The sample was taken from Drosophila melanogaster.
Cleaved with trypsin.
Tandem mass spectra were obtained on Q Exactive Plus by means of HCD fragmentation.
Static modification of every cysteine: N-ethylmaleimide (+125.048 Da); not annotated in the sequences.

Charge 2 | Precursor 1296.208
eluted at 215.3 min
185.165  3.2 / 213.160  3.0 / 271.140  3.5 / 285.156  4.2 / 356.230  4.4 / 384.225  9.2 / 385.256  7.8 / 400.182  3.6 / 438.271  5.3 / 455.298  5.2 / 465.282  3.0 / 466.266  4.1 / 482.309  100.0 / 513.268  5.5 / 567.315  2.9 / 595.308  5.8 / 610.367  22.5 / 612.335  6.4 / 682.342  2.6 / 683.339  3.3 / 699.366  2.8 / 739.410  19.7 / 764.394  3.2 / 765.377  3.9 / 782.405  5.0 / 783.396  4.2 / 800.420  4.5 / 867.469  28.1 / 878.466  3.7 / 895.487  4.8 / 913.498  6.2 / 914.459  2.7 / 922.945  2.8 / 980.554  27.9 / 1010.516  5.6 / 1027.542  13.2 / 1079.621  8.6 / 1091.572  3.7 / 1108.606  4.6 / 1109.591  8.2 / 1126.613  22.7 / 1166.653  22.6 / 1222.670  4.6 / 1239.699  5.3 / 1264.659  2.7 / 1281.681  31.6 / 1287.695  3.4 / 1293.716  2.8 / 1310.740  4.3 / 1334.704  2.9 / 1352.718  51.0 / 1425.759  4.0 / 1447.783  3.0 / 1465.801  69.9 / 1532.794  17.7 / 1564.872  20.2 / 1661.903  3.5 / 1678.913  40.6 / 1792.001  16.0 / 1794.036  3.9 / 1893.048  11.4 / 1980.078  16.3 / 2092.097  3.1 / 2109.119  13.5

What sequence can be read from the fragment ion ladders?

Precursor (2+) at m/z 1296.208: neutral mass 2590.401 Da.

y ions, from the C-terminus, starting at water plus a proton (19.018):
y ion 385.256: +366.238 = a gap, not read here
y ion 482.309: +97.053 = P
y ion 610.367: +128.058 = Q
y ion 739.410: +129.043 = E
y ion 867.469: +128.059 = Q
y ion 980.554: +113.085 = L/I
y ion 1079.621: +99.067 = V
y ion 1166.653: +87.032 = S
y ion 1281.681: +115.028 = D
y ion 1352.718: +71.037 = A
y ion 1465.801: +113.083 = L/I
y ion 1564.872: +99.071 = V
y ion 1678.913: +114.041 = N
y ion 1792.001: +113.088 = L/I
y ion 1893.048: +101.047 = T
y ion 1980.078: +87.030 = S
y ion 2109.119: +129.041 = E
Last y ion to MH+: 482.29 = a gap, not read here

b ladder, read from the N-terminal end, beginning with a proton (1.007):
b2 213.160: +212.153 = a gap that fits L/I + V (order open)
b4 384.225: +171.065 = a gap that fits G + N (order open)
b6 612.335: +228.110 = a gap that fits D + L/I, or E + V, or M + P (order open)
b7 699.366: +87.031 = S
b8 800.420: +101.054 = T
b9 913.498: +113.078 = L/I
b10 1027.542: +114.044 = N
b11 1126.613: +99.071 = V
b12 1239.699: +113.086 = L/I
b13 1310.740: +71.041 = A
b14 1425.759: +115.019 = D

Across the two ladders, b 384.225 to the complement of y 2109.119: 99.07 = V

From these steps alone: {212.153}{171.065}VESTLNVLADSVLQEQP{366.238}. Leu and Ile weigh the same, so both are written L.

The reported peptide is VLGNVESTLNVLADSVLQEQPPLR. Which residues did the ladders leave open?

- VL: calculated 212.152, observed 212.153
- GN: calculated 171.064, observed 171.065
- PLR: calculated 366.238, observed 366.238
Its calculated mass is 2590.397 Da, and the precursor gives 2590.401.

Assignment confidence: very high
Annotated peaks: y3+ +PLR 385.26, y4+ +P 482.31, y5+ +Q 610.37, y6+ +E 739.41, y7+ +Q 867.47, y8+ +L 980.55, y9+ +V 1079.62, y10+ +S 1166.65, y11+ +D 1281.68, y12+ +A 1352.72, y13+ +L 1465.80, y14+ +V 1564.87, y15+ +N 1678.91, y16+ +L 1792.00, y17+ +T 1893.05, y18+ +S 1980.08, y19+ +E 2109.12, b2+ +VL 213.16, b4+ +GN 384.23, b6+ +VE 612.34, b7+ +S 699.37, b8+ +T 800.42, b9+ +L 913.50, b10+ +N 1027.54, b11+ +V 1126.61, b12+ +L 1239.70, b13+ +A 1310.74, b14+ +D 1425.76, y11-NH3+ 1264.66, y12-H2O+ 1334.70, y13-H2O+ 1447.78, b5-H2O+ 465.28, b5-NH3+ 466.27, b6-NH3+ 595.31, b7-NH3+ 682.34, b8-H2O+ 782.41, b8-NH3+ 783.40, b9-H2O+ 895.49, b10-NH3+ 1010.52, b11-H2O+ 1108.61, b11-NH3+ 1109.59, b12-NH3+ 1222.67, b13-NH3+ 1293.72, b20-H2O+ 2092.10, a2+ 185.17, a4+ 356.23, precursor-NH3++ 1287.70, internal GNV 271.14, internal LGN 285.16, internal GNVE 400.18